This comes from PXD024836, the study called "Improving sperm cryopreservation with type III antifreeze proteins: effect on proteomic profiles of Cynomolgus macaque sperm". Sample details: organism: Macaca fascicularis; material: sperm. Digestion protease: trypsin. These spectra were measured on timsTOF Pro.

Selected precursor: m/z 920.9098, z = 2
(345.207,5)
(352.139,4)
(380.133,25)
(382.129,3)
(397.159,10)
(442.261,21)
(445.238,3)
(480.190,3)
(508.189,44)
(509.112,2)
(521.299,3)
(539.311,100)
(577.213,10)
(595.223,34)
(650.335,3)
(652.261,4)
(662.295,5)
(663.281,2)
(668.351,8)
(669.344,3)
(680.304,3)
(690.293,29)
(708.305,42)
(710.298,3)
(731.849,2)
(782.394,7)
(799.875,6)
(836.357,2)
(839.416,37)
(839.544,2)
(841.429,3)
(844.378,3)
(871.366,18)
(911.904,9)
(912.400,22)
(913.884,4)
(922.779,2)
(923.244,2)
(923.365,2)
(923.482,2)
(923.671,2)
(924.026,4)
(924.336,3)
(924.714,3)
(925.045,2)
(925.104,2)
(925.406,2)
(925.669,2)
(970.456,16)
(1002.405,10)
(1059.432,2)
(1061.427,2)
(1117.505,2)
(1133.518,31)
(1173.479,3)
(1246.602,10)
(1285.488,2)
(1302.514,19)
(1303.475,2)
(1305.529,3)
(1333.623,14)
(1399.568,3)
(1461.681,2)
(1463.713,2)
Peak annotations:
| m/z | ion |
|---|---|
| 539.31 | y5 |
| 508.19 | b4 |
| 708.31 | b6 |
| 839.42 | y8 |
| 595.22 | b5 |
| 1133.52 | y10 |
| 690.29 | b6-H2O |
| 380.13 | b3 |
| 912.40 | p-NH3++ |
| 442.26 | y4 |
| 1302.51 | b11 |
| 871.37 | b7 |
| 970.46 | y9 |
| 1333.62 | y12 |
| 577.21 | b5-H2O |
| 1246.60 | y11 |
| 1002.41 | b8 |
| 911.90 | p-H2O++ |
| 668.35 | y6 |
| 782.39 | y7 |
| 799.88 | y14++ |
| 345.21 | y3 |
| 352.14 | a3 |
| 1173.48 | b10 |
| 650.34 | y6-H2O |
| 521.30 | y5-H2O |
| 1399.57 | b12 |
| 1461.68 | y13 |
| 1059.43 | b9 |
| 1285.49 | b11-NH3 |
Putative peptide: C[+39.9949]VHQSLYMGNEPPPTK
Match confidence: 75%